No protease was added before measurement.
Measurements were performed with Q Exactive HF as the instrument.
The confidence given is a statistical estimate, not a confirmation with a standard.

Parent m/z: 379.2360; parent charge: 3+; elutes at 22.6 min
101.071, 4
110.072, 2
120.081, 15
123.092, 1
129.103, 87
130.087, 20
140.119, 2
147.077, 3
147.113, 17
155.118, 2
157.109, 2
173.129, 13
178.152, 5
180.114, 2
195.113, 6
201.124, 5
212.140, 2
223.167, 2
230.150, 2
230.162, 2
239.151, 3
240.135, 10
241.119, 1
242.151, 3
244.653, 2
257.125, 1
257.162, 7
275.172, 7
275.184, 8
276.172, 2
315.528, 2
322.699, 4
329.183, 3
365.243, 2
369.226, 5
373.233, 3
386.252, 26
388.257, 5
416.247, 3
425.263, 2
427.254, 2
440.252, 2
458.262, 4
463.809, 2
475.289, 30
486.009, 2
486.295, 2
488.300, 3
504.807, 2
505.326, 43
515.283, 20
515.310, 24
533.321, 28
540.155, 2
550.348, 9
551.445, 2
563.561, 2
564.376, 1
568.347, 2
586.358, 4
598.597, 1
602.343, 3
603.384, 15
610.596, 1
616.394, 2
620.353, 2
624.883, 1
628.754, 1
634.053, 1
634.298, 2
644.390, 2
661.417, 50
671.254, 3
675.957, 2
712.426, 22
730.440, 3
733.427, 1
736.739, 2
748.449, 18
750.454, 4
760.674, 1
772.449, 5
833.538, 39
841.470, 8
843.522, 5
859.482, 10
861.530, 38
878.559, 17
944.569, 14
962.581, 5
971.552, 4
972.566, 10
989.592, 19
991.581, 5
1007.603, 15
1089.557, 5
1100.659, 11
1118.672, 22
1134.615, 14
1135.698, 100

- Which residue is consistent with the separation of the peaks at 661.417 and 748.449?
  Measured gap 87.032 versus residue mass 87.032: a match to serine (S).

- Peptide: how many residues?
  9 residues long.

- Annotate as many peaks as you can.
  147.113 = y1; 275.172 = y2; 388.257 = y3; 475.289 = y4; 603.384 = y5; 750.454 = y6; 386.252 = b3; 533.321 = b4; 661.417 = b5; 748.449 = b6; 861.530 = b7; 989.592 = b8; 129.103 = y1-H2O; 130.087 = y1-NH3; 257.162 = y2-H2O; 458.262 = y4-NH3; 586.358 = y5-NH3; 733.427 = y6-NH3; 369.226 = b3-NH3; 515.310 = b4-H2O; 644.390 = b5-NH3; 322.699 = b5-NH3^2; 730.440 = b6-H2O; 843.522 = b7-H2O; 972.566 = b8-NH3; 486.295 = b8-H2O^2; 230.162 = a2; 505.326 = a4; 833.538 = a7; 373.233 = precursor-H2O^3; 1135.698 = precursor; 329.183 = internal SLQ; 101.071 = imm. Q; 120.081 = imm. F

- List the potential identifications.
  RTKFKSLQK
Est. probability: 99%
Runners-up: none in contention

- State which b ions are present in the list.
  b3, b4, b5, b6, b7 and b8.

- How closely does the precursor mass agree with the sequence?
  The theoretical value, m/z 379.2364, yields a relative error of -1.0 ppm.